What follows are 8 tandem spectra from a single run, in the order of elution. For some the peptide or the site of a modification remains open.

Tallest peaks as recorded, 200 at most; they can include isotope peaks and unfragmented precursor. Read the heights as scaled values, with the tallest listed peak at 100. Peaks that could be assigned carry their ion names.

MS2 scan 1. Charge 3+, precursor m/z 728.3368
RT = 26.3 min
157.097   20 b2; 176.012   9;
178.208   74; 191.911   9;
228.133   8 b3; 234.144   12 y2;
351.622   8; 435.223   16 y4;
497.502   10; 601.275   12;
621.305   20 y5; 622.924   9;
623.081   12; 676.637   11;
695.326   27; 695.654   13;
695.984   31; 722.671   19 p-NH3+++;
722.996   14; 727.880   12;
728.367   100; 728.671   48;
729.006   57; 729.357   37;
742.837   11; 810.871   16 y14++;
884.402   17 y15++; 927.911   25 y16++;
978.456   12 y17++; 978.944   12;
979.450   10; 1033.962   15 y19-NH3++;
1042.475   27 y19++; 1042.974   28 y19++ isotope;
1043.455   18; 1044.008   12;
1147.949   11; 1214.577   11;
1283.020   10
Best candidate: VGATSFHSTC(+57.02)QSNGKWSNSK, probability 90%
Mods: carbamidomethylation on C10 | Stretches of unproven order: H7-K15, S17-N18, S19-K20

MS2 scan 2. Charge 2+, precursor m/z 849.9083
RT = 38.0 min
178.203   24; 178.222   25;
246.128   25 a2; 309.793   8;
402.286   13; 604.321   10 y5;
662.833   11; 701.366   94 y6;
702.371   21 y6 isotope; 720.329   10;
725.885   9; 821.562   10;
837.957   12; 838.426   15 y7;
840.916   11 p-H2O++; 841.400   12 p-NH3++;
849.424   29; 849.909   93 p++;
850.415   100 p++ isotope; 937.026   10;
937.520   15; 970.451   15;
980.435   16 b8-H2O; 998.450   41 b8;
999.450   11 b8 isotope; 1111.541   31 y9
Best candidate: C(+57.02)LGEKWSHPPSC(+57.02)IK, probability 90%
Mods: carbamidomethylation on C1 and carbamidomethylation on C12 | Stretches of unproven order: C1-K5, W6-S7, P10-K14

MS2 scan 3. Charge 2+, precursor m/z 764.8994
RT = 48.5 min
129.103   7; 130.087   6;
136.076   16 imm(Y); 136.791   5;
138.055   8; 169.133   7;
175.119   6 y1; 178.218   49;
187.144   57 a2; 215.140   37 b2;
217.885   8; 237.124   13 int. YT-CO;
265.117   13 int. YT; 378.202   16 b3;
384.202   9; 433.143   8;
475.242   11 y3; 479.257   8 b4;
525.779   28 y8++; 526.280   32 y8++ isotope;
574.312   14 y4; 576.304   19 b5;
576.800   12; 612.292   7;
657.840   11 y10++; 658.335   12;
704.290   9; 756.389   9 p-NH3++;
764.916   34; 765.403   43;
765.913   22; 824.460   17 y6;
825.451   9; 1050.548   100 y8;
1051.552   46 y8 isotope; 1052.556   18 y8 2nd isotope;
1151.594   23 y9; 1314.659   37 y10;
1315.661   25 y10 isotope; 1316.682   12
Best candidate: TIYTPEHLVHYR, probability 99%
Mods: none | Stretches of unproven order: T1-I2, H7-L8, H10-Y11

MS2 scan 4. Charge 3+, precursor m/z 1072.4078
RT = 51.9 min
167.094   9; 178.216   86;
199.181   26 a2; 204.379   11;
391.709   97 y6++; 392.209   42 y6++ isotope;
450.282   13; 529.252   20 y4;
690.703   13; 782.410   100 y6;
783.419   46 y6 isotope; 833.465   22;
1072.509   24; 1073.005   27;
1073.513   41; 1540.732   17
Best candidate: LLC(+57.02)NGDNDC(+57.02)GDFSDEDDC(+57.02)ESDPRPPC(+57.02)R, probability 60%

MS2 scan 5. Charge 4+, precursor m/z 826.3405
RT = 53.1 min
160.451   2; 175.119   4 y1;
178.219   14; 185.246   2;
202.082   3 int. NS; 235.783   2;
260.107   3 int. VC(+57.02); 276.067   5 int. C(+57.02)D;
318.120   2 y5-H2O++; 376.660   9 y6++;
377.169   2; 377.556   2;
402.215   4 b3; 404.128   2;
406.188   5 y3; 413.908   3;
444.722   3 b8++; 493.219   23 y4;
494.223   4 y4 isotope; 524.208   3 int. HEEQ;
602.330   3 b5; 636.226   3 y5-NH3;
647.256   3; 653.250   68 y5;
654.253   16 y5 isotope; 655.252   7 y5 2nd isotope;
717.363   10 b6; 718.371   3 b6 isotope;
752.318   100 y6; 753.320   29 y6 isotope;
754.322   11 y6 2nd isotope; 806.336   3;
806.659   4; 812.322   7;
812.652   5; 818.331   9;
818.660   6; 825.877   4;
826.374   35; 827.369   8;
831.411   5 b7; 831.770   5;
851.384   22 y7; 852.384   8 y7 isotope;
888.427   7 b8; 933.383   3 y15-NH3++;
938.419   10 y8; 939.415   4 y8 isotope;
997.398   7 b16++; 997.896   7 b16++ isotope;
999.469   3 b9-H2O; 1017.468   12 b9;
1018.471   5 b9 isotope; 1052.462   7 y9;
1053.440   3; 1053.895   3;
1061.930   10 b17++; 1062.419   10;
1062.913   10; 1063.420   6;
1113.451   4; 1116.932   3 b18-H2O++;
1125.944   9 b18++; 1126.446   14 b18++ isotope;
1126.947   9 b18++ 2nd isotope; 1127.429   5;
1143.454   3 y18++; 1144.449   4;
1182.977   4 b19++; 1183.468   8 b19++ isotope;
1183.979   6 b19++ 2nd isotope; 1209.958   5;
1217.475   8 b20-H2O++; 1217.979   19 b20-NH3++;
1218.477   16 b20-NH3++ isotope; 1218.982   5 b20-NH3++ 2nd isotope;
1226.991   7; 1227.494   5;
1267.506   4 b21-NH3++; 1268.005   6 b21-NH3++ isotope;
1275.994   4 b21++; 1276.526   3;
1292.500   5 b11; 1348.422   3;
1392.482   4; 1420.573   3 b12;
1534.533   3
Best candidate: KLC(+57.02)SLDNGEC(+57.02)DQFC(+57.02)HEEQNSVVC(+57.02)SC(+57.02)AR, probability 99%
Mods: carbamidomethylation on C3, carbamidomethylation on C10, carbamidomethylation on C14, carbamidomethylation on C23 and carbamidomethylation on C25 | Stretches of unproven order: K1-C3, S4-L5, C10-D11, F13-E16, C25-A26

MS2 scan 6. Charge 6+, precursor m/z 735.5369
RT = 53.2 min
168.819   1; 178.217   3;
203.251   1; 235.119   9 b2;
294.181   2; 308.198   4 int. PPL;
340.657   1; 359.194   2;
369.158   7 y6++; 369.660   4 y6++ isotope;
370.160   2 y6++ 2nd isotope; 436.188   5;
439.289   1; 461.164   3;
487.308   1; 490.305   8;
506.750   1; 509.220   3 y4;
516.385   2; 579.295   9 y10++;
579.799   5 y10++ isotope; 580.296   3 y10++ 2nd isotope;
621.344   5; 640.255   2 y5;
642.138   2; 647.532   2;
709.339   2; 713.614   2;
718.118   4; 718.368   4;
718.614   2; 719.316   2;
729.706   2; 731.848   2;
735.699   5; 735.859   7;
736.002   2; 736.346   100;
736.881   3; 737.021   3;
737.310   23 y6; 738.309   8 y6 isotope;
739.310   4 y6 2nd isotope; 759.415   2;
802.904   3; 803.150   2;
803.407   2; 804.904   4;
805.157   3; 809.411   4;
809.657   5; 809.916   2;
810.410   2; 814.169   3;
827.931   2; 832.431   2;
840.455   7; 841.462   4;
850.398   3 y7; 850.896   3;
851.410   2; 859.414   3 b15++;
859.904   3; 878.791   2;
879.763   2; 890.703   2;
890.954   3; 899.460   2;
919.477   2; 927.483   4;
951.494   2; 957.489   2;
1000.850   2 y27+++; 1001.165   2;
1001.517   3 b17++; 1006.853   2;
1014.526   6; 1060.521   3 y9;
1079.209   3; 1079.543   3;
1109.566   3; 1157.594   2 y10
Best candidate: HPHEPHEHGRPPPPDKRDHLHGPPLPQGTPPLLPMSC(+57.02)SR, probability 90%
Mods: carbamidomethylation on C37 | Stretches of unproven order: H1-P2, H3-P12, P13-D15, K16-R17, D18-T29, P31-L32, S36-R39

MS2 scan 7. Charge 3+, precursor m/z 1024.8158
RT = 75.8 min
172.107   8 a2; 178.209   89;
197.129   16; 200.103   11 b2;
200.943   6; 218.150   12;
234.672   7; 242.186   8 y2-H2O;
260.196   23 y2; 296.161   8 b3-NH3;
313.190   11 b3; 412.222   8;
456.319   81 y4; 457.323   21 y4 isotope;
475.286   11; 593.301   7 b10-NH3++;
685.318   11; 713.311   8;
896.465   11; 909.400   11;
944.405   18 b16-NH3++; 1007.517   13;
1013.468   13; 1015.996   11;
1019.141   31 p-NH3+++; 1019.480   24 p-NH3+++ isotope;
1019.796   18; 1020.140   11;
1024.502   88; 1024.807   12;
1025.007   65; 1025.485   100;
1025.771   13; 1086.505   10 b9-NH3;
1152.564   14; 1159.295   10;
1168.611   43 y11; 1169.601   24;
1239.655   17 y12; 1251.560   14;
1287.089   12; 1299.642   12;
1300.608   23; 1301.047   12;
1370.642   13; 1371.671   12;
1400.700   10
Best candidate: QALEEFQKEVSSC(+57.02)HC(+57.02)APC(+57.02)QGNGVPVLK, probability 60%

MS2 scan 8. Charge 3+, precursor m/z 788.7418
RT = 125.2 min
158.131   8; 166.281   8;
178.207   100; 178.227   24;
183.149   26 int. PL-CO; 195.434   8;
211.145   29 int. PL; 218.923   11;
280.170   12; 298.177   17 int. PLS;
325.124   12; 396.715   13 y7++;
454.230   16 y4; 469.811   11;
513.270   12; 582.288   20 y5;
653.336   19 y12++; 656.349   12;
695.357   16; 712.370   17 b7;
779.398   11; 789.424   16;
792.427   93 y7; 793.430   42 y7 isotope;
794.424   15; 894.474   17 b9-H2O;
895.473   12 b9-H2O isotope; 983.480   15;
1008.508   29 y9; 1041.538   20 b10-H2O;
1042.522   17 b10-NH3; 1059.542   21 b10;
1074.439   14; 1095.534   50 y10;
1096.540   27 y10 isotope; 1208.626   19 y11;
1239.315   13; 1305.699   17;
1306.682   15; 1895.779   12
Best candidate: LEGGLNQLSFPLSSEPIQGSYK, probability 90%
Mods: none | Stretches of unproven order: L1-Q7, L8-F10, S14-E15, P16-I17, G19-K22

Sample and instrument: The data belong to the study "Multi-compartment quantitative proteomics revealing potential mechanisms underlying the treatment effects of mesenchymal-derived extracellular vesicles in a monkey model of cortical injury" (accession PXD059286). This one is from Macaca mulatta. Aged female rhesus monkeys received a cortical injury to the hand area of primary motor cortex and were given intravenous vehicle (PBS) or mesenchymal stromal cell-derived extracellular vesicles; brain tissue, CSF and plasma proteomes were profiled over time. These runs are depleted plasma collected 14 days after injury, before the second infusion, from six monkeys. High Select depletion of abundant plasma proteins, detergent-cocktail extraction, precipitation and on-pellet trypsin digestion (SEPOD); nano-LC on 65 cm CSH C18 column, 180 min gradient, Orbitrap Fusion Lumos DDA, 240k MS1, HCD MS2 in Orbitrap. Conditions of this sample: material: depleted plasma; health: cortical injury of primary motor cortex; time: 14 days after injury (before second infusion). The peptides result from digestion with trypsin. Acquired on Orbitrap Fusion Lumos with HCD.